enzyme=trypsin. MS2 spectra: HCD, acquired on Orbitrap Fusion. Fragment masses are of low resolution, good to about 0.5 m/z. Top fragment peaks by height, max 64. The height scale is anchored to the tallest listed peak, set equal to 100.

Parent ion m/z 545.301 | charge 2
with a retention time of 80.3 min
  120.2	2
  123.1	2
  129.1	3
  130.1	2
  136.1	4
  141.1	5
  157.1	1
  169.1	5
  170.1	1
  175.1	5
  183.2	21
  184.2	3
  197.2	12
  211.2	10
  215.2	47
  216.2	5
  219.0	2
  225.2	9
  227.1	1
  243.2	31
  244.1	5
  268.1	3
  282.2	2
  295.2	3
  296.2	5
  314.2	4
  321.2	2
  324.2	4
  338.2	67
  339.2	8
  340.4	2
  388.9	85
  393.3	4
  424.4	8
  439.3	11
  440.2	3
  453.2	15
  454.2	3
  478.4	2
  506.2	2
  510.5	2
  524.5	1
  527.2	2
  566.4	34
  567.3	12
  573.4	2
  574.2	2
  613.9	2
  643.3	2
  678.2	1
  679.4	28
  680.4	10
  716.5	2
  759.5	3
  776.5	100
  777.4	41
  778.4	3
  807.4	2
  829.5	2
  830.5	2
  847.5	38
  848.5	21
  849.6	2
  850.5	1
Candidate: ELAPLLDYR (confidence 0.99)
Elemental formula: C50H80N12O15; Calculated mass: 1088.5866 Da; Matched intensity: 80%; Bond coverage: 7 of 8; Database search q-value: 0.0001; Observed mass: 1088.587 Da; Order not fixed by the main ion series: E1-L2
Identified fragments: 776.5: y6; 388.9: y6++; 338.2: y2; 215.2: a2; 777.4: y6 isotope; 847.5: y7; 566.4: y4; 243.2: b2; 679.4: y5; 848.5: y7 isotope; 453.2: y3; 567.3: y4 isotope; 680.4: y5 isotope; 225.2: b2-H2O; 424.4: y7++; 296.2: b3-H2O; 175.1: y1; 136.1: Imm-Y; 314.2: b3; 393.3: b4-H2O; 759.5: y6-NH3; 454.2: y3 isotope; 830.5: y7-NH3; 321.2: y2-NH3